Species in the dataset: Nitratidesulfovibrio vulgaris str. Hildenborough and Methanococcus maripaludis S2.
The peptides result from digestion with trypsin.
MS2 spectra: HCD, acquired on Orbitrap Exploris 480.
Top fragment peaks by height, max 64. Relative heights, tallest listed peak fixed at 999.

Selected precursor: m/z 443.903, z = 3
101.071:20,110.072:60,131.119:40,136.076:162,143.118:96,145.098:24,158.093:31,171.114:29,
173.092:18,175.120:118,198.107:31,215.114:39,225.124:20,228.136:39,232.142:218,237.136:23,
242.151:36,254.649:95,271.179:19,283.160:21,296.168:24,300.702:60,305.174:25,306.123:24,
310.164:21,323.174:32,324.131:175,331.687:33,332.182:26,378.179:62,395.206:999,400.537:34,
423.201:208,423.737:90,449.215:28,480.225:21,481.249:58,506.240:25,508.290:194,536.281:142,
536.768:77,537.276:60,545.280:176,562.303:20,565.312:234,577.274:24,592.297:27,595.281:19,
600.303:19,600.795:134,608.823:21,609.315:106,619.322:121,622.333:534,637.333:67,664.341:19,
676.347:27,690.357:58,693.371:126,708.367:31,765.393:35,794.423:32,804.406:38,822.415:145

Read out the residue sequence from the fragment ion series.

The uncharged mass of the precursor at m/z 443.903 (3+) is 1328.687 Da.

Start at 19.018 (water plus a proton) and follow the y series from the C-terminus:
y1 175.120: +156.102 = R
y2 232.142: +57.022 = G
y3 395.206: +163.064 = Y
y4 508.290: +113.084 = L/I
y5 565.312: +57.022 = G
y6 622.333: +57.021 = G
y7 693.371: +71.038 = A
y8 794.423: +101.052 = T
Gap between the last y ion and the whole peptide (MH+): 535.27 = residues left unassigned

b series, reading in from the N-terminus, initial value a proton (1.007):
b(n) 324.131: +323.124 = a gap consistent with H + W
b(n) 423.201: +99.070 = V
b(n) 536.281: +113.080 = L/I
b(n) 637.333: +101.052 = T
b(n) 708.367: +71.034 = A
b(n) 765.393: +57.026 = G
b(n) 822.415: +57.022 = G

Reading, N- to C-terminus: [gap 323.124]VLTAGGLYGR (unresolved stretches are given as masses). Any L could be I.

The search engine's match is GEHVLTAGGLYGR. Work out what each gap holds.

323.124 = GEH (calculated 323.123)
Calculated mass 1328.684 Da; observed 1328.687 Da.

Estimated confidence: firm, 99%
Identified fragments: 110.072 (immonium H); 136.076 (immonium Y); 143.118 (int. GL-CO); 145.098 (int. TA-CO); 158.093 (y1-NH3); 171.114 (int. GL); 173.092 (int. TA); 175.120 (y1); 198.107 (y3²⁺); 215.114 (y2-NH3); 228.136 (int. GGL); 232.142 (y2); 237.136 (int. HV); 254.649 (y4²⁺); 283.160 (y5²⁺); 306.123 (b3-H2O); 310.164 (b6-H2O²⁺); 324.131 (b3); 378.179 (y3-NH3); 395.206 (y3); 423.201 (b4); 508.290 (y4); 536.281 (b5); 565.312 (y5); 619.322 (b6-H2O); 622.333 (y6); 637.333 (b6); 676.347 (y7-NH3); 690.357 (b7-H2O); 693.371 (y7); 708.367 (b7); 765.393 (b8); 794.423 (y8); 804.406 (b9-H2O); 822.415 (b9)